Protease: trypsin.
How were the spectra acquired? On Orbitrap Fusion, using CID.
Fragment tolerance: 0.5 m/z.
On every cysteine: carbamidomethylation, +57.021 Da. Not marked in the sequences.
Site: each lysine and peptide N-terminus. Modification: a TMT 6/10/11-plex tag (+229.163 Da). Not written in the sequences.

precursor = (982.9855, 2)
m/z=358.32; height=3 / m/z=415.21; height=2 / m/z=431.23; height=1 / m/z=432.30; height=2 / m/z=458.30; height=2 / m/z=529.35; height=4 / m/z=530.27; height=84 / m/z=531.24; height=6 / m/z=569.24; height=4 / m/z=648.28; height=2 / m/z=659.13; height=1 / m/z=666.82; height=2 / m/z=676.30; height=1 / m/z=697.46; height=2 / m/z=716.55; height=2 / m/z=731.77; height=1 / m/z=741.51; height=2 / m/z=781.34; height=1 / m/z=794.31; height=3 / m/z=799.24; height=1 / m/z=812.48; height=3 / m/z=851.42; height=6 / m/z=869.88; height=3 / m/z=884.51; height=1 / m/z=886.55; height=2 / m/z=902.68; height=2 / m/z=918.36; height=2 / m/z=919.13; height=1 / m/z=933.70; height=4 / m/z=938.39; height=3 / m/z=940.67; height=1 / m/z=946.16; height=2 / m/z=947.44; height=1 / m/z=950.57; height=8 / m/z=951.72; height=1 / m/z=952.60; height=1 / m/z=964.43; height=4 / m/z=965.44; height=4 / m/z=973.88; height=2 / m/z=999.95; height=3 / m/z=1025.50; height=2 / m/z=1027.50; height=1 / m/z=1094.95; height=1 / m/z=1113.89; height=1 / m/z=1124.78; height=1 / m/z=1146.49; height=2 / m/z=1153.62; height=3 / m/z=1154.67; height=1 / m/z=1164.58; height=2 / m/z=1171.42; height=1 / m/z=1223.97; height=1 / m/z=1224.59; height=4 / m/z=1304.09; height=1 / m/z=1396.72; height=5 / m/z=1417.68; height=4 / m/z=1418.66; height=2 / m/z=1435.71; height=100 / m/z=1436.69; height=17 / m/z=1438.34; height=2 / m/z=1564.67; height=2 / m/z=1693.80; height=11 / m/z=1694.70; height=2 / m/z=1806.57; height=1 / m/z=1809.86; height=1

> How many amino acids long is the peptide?
The peptide is 21 residues long.

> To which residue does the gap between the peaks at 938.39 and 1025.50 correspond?
The two peaks differ by 87.11; this matches serine (S), residue mass 87.03.

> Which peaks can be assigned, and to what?
569.24 is y5+ | 938.39 is y10+ | 1025.50 is y11+ | 1224.59 is y14+ | 1435.71 is y17+ | 358.32 is b2+ | 530.27 is b4+ | 812.48 is b8+ | 1396.72 is b16+ | 1693.80 is b19+ | 1417.68 is y17-H2O+ | 973.88 is p-H2O++ | 531.24 is b4+ M+1 | 1436.69 is y17+ M+1 | 1694.70 is b19+ M+1

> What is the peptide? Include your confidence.
GAGDPGGAGASSGPGAPAEPR, almost certain, 99%